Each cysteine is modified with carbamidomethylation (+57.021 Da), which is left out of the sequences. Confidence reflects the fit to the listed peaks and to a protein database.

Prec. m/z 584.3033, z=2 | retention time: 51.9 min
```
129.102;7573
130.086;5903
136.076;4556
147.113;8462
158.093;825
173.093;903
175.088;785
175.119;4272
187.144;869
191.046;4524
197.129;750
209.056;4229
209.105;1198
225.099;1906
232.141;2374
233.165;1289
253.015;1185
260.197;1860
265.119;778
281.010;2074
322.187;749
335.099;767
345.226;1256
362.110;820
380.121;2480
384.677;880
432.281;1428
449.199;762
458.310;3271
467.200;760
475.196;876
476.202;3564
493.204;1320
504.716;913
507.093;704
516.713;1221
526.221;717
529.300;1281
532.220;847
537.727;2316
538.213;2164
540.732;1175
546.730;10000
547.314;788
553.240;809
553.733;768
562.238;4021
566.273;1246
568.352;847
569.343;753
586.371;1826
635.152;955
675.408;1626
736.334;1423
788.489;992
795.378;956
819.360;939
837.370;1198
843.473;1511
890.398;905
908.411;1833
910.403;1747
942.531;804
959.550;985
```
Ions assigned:
m/z 147.113: y1
m/z 260.197: y2
m/z 432.281: y4
m/z 547.314: y5
m/z 675.408: y6
m/z 788.489: y7
m/z 959.550: y9
m/z 209.056: b2
m/z 380.121: b4
m/z 493.204: b5
m/z 736.334: b7
m/z 837.370: b8
m/z 908.411: b9
m/z 129.102: y1-18
m/z 130.086: y1-17
m/z 529.300: y5-18
m/z 942.531: y9-17
m/z 191.046: b2-18
m/z 362.110: b4-18
m/z 475.196: b5-18
m/z 819.360: b8-18
m/z 890.398: b9-18
Proposed sequence: EGGNLKDTAIK plus a sodium ion in place of a proton (+21.982 Da), site not determined
Confidence: good

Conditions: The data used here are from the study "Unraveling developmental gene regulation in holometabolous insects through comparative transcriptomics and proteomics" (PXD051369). Material from Bombyx mori was analysed. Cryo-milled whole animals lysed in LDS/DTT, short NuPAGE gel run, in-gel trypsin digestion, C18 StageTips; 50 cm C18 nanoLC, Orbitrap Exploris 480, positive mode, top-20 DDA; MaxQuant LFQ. The sample: material: whole animal; time: egg, freshly laid (white); stage: egg. Proteins were digested with trypsin. Mass spectrometer Orbitrap Exploris 480, fragmentation HCD.